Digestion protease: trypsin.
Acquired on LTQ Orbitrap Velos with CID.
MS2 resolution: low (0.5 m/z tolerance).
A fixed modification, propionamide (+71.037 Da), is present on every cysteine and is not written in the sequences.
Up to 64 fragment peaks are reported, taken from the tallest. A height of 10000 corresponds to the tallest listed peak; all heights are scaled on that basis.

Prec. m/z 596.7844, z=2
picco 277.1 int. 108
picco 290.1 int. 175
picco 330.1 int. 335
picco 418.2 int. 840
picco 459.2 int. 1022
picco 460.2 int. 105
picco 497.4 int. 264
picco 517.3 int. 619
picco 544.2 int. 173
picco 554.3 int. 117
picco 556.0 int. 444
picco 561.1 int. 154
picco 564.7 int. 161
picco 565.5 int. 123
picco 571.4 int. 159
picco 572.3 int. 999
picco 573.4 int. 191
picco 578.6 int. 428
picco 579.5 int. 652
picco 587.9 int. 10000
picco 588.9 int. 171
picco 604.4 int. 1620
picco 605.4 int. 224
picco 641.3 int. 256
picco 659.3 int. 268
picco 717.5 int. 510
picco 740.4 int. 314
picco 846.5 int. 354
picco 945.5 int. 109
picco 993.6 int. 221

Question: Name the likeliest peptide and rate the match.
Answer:
  QAM(ox)ELSVQDR (prob. 0.99)

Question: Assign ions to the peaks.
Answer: prec-H2O++ (587.9) | y_5 (604.4) | b_4-NH3 (459.2) | b_5-NH3 (572.3) | y_3 (418.2) | y_4 (517.3) | y_6 (717.5) | y_7 (846.5) | b_3-NH3 (330.1) | b_6-NH3 (659.3) | y_8++ (497.4) | y_5 M+1 (605.4) | y_8 (993.6) | b_5-NH3 M+1 (573.4) | b_4-NH3 M+1 (460.2)

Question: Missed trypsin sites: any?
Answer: None.

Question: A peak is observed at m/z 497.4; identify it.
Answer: The peak at m/z 497.4 is the ion y_8++, which here means the last 8 residues (MELSVQDR), charge 2+.